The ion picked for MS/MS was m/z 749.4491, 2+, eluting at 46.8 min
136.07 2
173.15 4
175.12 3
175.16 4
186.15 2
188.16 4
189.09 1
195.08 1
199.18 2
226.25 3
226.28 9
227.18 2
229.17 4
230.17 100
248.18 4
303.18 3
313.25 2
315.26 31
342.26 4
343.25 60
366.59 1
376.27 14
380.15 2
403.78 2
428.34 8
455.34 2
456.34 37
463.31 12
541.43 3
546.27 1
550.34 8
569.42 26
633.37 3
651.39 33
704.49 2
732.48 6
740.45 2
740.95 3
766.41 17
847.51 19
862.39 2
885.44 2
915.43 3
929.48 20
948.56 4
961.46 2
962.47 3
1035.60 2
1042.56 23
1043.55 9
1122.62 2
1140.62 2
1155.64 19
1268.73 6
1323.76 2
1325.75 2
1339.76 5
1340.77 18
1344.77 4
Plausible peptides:
* [TMT6plex]-IILYDTSSK[TMT6plex] | secure, 99%
Calculated mass: 1496.8856 Da | Cleavages seen: 8 of 8 | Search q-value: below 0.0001 | Source protein: Protein NEDD1 (NEDD1, Q8NHV4) | Position in protein: 231-239 | Protein's organism: Homo sapiens | Residues whose order the peaks leave open: none
Peak annotations:
136.07 → immonium Y
189.09 → int TS
199.18 → int IL-CO
227.18 → int IL
230.17 → tag ion
315.26 → a1
343.25 → b1
376.27 → y1
428.34 → a2
456.34 → b2
463.31 → y2
541.43 → a3
550.34 → y3
569.42 → b3
633.37 → y4-H2O
651.39 → y4
704.49 → a4
732.48 → b4
740.45 → precursor-H2O(2+)
740.95 → precursor-H2O(2+) 13C
766.41 → y5
847.51 → b5
929.48 → y6
948.56 → b6
1035.60 → b7
1042.56 → y7
1122.62 → b8
1155.64 → y8

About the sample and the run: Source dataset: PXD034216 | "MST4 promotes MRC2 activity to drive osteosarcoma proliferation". The sample was sourced from Homo sapiens. Experimental condition: strain: SaOS-2; material: osteosarcoma cells; tmt mix: MST4 overexpression and empty vector control, three replicates each. Protease used: trypsin. Acquisition details: instrument Orbitrap Fusion, fragmentation HCD.